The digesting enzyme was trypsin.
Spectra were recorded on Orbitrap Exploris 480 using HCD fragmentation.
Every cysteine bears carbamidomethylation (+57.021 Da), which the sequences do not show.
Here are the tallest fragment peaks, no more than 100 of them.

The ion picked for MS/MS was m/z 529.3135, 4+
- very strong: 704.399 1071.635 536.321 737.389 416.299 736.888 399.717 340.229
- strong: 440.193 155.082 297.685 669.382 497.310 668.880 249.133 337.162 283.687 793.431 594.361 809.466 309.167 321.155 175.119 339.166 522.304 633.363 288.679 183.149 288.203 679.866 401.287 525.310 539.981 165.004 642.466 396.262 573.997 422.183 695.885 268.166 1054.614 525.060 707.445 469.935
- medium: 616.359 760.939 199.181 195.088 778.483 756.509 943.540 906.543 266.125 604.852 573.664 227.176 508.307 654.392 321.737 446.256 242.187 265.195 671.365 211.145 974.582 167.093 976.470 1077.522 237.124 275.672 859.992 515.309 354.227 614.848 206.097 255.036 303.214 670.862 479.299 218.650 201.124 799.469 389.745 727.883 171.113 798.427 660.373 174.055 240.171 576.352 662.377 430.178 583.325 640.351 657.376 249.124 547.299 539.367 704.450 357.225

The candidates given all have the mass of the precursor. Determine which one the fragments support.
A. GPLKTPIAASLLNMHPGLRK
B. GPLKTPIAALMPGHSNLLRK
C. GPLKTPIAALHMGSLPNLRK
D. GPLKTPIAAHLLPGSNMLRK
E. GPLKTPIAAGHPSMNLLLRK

Selected: E, GPLKTPIAAGHPSMNLLLRK. The b and y ion matches total 23 for A, 25 for B, 23 for C, 23 for D and 36 for E.

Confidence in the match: confident
Peak annotations:
mz,ion
303.21,y2
416.30,y3
265.20,y4^2
642.47,y5
321.74,y5^2
756.51,y6
974.58,y8
1071.64,y9
536.32,y9^2
604.85,y10^2
633.36,y11^2
668.88,y12^2
446.26,y12^3
704.40,y13^2
469.94,y13^3
760.94,y14^2
809.47,y15^2
539.98,y15^3
859.99,y16^2
573.66,y16^3
616.36,y17^3
155.08,b2
268.17,b3
396.26,b4
497.31,b5
594.36,b6
297.69,b6^2
707.45,b7
354.23,b7^2
778.48,b8
389.75,b8^2
906.54,b10
522.30,b11^2
679.87,b14^2
736.89,b15^2
793.43,b16^2
1054.61,y9-NH3
660.37,y12-NH3^2
695.89,y13-NH3^2
479.30,b5-H2O
576.35,b6-H2O
288.68,b6-H2O^2
670.86,b14-H2O^2
727.88,b15-H2O^2
240.17,a3
525.06,parent-NH3^4
167.09,internal GH-CO
183.15,internal PL-CO
195.09,internal GH
199.18,internal LL-CO
211.15,internal PL
227.18,internal LL
242.19,internal LK
266.13,internal AGH
337.16,internal AAGH
430.18,internal PSMN
547.30,internal PIAAGH
525.31,parent-NH3^4 iso1
574.00,y16^3 iso1
669.38,y12^2 iso1
671.37,b14-H2O^2 iso1
737.39,b15^2 iso1